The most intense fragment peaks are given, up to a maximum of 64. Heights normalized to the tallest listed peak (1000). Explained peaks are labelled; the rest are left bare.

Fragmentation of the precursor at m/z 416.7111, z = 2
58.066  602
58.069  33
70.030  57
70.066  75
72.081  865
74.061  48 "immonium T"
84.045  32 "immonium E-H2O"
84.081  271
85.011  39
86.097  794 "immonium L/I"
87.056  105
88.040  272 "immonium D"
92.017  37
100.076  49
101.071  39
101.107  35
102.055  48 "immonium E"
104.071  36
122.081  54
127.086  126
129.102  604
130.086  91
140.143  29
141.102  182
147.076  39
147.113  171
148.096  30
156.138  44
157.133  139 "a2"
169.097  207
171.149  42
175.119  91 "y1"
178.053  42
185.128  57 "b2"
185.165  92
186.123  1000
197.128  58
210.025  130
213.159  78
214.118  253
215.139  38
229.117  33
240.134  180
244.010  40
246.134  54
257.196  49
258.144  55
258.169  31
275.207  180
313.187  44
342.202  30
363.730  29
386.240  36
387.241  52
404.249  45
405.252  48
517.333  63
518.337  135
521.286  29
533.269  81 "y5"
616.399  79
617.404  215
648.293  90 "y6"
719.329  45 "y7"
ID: LADGTAER
Probability: 0.90
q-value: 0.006; Source protein: Serine hydroxymethyltransferase (glyA, A0R2V7); Position in protein: 463-470; Taxon: Mycolicibacterium smegmatis; Precursor neutral mass: 831.408 Da; Order not fixed by the main ion series: G4-E7

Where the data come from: The sample analysed here came from Mycolicibacterium smegmatis MC2 155. Recorded for this sample: strain: MC2155; treatment: anti-FLAG co-immunoprecipitation. Proteins were subjected to digestion with trypsin. Analysis was carried out on Q Exactive.